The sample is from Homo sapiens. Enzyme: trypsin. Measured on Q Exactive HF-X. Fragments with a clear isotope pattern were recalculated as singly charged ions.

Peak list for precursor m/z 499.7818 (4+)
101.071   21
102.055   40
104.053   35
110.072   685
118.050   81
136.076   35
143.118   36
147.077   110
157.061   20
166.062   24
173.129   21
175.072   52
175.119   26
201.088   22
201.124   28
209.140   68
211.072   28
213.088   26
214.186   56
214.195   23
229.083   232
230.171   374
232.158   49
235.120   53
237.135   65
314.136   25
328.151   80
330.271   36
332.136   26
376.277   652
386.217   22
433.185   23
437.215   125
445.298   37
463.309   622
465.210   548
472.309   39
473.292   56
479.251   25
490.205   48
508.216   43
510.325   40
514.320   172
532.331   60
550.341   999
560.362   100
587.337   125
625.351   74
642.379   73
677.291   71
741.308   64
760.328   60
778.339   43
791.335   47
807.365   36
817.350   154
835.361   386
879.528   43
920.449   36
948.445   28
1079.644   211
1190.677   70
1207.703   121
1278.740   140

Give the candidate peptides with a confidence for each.
- GGK(tmt)DMAQSIYRPSK(tmt) 99%

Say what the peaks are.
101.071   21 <immonium Q>
102.055   40 <?>
104.053   35 <immonium M>
110.072   685 <?>
118.050   81 <?>
136.076   35 <immonium Y>
143.118   36 <?>
147.077   110 <?>
157.061   20 <?>
166.062   24 <?>
173.129   21 <?>
175.072   52 <?>
175.119   26 <?>
201.088   22 <?>
201.124   28 <?>
209.140   68 <?>
211.072   28 <?>
213.088   26 <?>
214.186   56 <?>
214.195   23 <?>
229.083   232 <?>
230.171   374 <whole tag>
232.158   49 <y2++>
235.120   53 <?>
237.135   65 <?>
314.136   25 <?>
328.151   80 <?>
330.271   36 <?>
332.136   26 <?>
376.277   652 <y1+>
386.217   22 <?>
433.185   23 <?>
437.215   125 <?>
445.298   37 <y2-H2O+>
463.309   622 <y2+>
465.210   548 <?>
472.309   39 <b3+>
473.292   56 <?>
479.251   25 <?>
490.205   48 <?>
508.216   43 <?>
510.325   40 <?>
514.320   172 <?>
532.331   60 <?>
550.341   999 <?>
560.362   100 <y3+>
587.337   125 <b4+>
625.351   74 <?>
642.379   73 <?>
677.291   71 <?>
741.308   64 <?>
760.328   60 <?>
778.339   43 <?>
791.335   47 <?>
807.365   36 <?>
817.350   154 <?>
835.361   386 <?>
879.528   43 <y5+>
920.449   36 <?>
948.445   28 <?>
1079.644   211 <y7+>
1190.677   70 <y8-NH3+>
1207.703   121 <y8+>
1278.740   140 <y9+>

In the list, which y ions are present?
y1, y2, y3, y5, y7, y8 and y9.

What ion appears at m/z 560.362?
mz=560.362; ion=y3+; description=the last 3 residues (PSK), charge 1+